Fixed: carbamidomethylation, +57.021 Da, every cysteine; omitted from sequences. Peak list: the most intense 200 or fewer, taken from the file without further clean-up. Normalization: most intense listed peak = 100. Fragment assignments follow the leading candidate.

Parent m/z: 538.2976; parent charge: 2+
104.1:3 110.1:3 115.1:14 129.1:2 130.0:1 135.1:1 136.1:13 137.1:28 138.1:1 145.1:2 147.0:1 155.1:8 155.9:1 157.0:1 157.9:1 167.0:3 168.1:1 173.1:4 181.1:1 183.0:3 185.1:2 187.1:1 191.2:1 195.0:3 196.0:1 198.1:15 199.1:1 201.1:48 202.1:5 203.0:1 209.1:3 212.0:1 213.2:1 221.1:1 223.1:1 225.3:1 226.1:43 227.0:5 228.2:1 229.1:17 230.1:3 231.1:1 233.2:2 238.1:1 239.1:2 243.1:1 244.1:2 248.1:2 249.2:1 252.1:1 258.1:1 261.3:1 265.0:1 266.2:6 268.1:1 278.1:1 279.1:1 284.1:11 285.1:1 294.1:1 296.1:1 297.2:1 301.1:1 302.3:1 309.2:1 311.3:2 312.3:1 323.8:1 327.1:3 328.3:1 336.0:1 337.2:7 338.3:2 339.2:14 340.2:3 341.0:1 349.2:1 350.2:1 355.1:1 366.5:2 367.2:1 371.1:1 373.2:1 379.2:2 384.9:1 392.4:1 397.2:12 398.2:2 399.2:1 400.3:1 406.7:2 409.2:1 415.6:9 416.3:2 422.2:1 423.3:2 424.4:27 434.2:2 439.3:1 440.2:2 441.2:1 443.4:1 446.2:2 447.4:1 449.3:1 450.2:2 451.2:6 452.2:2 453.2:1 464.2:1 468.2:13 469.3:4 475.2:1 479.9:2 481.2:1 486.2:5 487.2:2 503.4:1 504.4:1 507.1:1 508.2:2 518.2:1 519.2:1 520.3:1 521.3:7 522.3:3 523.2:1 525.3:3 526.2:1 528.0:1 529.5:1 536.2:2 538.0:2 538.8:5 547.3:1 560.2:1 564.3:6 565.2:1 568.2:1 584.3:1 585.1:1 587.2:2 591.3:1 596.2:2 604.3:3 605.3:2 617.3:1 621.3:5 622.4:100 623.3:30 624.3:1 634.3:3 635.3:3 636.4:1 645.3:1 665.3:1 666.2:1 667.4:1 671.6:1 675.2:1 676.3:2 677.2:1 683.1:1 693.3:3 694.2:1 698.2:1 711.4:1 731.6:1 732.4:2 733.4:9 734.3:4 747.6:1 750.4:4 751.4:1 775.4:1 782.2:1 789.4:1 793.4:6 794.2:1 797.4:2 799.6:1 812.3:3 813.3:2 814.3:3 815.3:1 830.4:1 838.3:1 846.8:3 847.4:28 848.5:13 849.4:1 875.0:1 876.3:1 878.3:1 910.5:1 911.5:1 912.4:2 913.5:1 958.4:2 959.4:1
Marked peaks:
y5: 622.4
a2: 201.1
y5 13C: 623.3
y7: 847.4
y1-H2O: 137.1
y7 2+: 424.4
b2: 229.1
y7 13C: 848.5
y3: 397.2
y2: 284.1
y6-NH3: 733.4
y1: 155.1
y2-H2O: 266.2
y6: 750.4
y6-NH3 13C: 734.3
y4: 525.3
y5-H2O: 604.3
y6-H2O: 732.4
y3 13C: 398.2
y6 13C: 751.4
y4 13C: 526.2
Candidates, best first: {"VEPQPQIEK(+8.01)": "99%"}
Formula: C41[13C]6H78N10[15N]2O16 | Calculated mass: 1074.5801 Da | Backbone bonds with an ion: 7 of 8 | Organism: Homo sapiens

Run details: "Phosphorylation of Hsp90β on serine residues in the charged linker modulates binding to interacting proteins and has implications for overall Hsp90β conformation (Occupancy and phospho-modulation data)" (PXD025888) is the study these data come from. Material from Homo sapiens was analysed. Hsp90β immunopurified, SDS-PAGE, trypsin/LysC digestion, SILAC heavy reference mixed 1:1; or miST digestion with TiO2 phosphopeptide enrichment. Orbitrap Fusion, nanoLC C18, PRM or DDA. The mass spectrometer used for acquisition was Orbitrap Fusion. The fragment scans are low resolution (about ±0.5 m/z).